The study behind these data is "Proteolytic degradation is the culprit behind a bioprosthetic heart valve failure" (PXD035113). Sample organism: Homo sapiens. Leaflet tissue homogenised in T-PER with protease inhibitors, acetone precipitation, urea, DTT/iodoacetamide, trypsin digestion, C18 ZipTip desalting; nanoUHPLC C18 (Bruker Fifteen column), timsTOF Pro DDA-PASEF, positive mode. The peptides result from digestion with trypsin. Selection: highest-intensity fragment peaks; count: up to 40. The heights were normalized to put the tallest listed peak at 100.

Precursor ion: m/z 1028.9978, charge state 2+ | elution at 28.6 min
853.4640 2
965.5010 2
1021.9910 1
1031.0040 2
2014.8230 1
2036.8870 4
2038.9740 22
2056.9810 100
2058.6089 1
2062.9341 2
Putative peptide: [Carbamidomethyl]-EPQDTYHYLPFSLPHR
Estimated confidence: very low, 20%
Other candidates: EPQDTYH[Carbamidomethyl]YLPFSLPHR [very low, 10%]; anything else [medium, 70%]
Localization is not certain.
Observed mass: 2055.981 Da
Fragment ions for the leading candidate:
  853.4640 y7
  2056.9810 p